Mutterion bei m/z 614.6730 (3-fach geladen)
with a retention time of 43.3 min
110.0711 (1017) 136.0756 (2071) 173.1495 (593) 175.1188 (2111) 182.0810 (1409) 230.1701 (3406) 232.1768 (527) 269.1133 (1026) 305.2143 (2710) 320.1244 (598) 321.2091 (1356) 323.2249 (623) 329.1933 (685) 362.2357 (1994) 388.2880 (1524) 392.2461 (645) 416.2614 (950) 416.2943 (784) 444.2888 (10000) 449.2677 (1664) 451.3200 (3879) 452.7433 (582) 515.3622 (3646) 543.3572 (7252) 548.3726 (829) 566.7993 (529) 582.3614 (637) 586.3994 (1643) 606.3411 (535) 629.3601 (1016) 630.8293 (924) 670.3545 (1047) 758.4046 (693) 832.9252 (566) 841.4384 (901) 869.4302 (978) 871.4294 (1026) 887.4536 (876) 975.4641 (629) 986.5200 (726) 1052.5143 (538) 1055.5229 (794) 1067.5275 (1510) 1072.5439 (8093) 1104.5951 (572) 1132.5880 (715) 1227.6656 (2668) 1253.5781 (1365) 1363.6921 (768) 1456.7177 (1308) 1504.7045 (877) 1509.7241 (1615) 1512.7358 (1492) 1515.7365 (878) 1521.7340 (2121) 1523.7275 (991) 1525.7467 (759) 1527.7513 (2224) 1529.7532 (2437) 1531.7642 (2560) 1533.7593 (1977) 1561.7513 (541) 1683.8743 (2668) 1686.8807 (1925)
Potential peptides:
1. [+304.2071]-GQREEVEQMK[+304.2071] - highly likely
PTMs: a TMTpro tag on the N-terminus and a TMTpro tag on K10 | Molecular formula: C65[13C]14H134N18[15N]4O25S | Calculated monoisotopic mass: 1840.9962 Da | Explained intensity: 14% | Backbone bonds with an ion: 5 of 9 | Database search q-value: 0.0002 | Organism: Mus musculus | Neutral mass: 1840.997 Da | Residues whose order the peaks leave open: Q2-E5, V6-E7
Interpreted peaks:
110.0711 (1017)[?] 136.0756 (2071)[?] 173.1495 (593)[?] 175.1188 (2111)[?] 182.0810 (1409)[?] 230.1701 (3406)[?] 232.1768 (527)[?] 269.1133 (1026)[?] 305.2143 (2710)[cleaved tag] 320.1244 (598)[?] 321.2091 (1356)[?] 323.2249 (623)[?] 329.1933 (685)[?] 362.2357 (1994)[b1] 388.2880 (1524)[?] 392.2461 (645)[?] 416.2614 (950)[?] 416.2943 (784)[?] 444.2888 (10000)[?] 449.2677 (1664)[?] 451.3200 (3879)[y1] 452.7433 (582)[b5^2+] 515.3622 (3646)[?] 543.3572 (7252)[?] 548.3726 (829)[?] 566.7993 (529)[b7^2+] 582.3614 (637)[y2] 586.3994 (1643)[?] 606.3411 (535)[?] 629.3601 (1016)[?] 630.8293 (924)[b8^2+] 670.3545 (1047)[?] 758.4046 (693)[b4-17] 832.9252 (566)[?] 841.4384 (901)[?] 869.4302 (978)[?] 871.4294 (1026)[?] 887.4536 (876)[b5-17] 975.4641 (629)[?] 986.5200 (726)[b6-17] 1052.5143 (538)[?] 1055.5229 (794)[?] 1067.5275 (1510)[?] 1072.5439 (8093)[?] 1104.5951 (572)[a7] 1132.5880 (715)[b7] 1227.6656 (2668)[?] 1253.5781 (1365)[?] 1363.6921 (768)[?] 1456.7177 (1308)[?] 1504.7045 (877)[?] 1509.7241 (1615)[?] 1512.7358 (1492)[?] 1515.7365 (878)[?] 1521.7340 (2121)[?] 1523.7275 (991)[?] 1525.7467 (759)[?] 1527.7513 (2224)[?] 1529.7532 (2437)[?] 1531.7642 (2560)[?] 1533.7593 (1977)[?] 1561.7513 (541)[?] 1683.8743 (2668)[?] 1686.8807 (1925)[?]

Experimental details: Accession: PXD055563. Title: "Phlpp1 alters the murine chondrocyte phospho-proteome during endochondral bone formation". Organism of origin: Mus musculus. The proteins were cleaved with trypsin. Instrument for these spectra: Orbitrap Fusion Lumos.